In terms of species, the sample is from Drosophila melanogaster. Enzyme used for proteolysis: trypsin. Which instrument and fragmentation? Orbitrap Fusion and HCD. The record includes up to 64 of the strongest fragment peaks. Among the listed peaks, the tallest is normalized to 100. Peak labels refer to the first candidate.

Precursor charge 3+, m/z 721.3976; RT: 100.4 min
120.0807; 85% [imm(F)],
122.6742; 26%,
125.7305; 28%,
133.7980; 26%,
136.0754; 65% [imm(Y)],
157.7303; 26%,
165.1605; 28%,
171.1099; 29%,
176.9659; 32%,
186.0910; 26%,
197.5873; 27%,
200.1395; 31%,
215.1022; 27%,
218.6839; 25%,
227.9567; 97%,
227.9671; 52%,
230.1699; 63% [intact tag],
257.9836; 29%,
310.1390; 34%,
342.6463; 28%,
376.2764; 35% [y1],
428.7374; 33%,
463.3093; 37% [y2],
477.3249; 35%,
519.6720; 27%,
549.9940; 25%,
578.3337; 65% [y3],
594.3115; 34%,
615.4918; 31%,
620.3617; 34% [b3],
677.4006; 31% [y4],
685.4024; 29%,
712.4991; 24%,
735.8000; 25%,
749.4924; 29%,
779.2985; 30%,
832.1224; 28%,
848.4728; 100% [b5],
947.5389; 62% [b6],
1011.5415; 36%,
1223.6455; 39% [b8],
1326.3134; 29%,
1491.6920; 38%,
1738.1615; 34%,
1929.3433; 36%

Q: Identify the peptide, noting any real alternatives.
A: [+229.1629]-LYNLDVFEYVVDSK[+229.1629]
Confidence: 99%

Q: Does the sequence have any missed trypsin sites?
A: It has none.

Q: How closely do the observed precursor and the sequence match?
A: The mass error is -0.1 ppm, as the calculated m/z is 721.3977.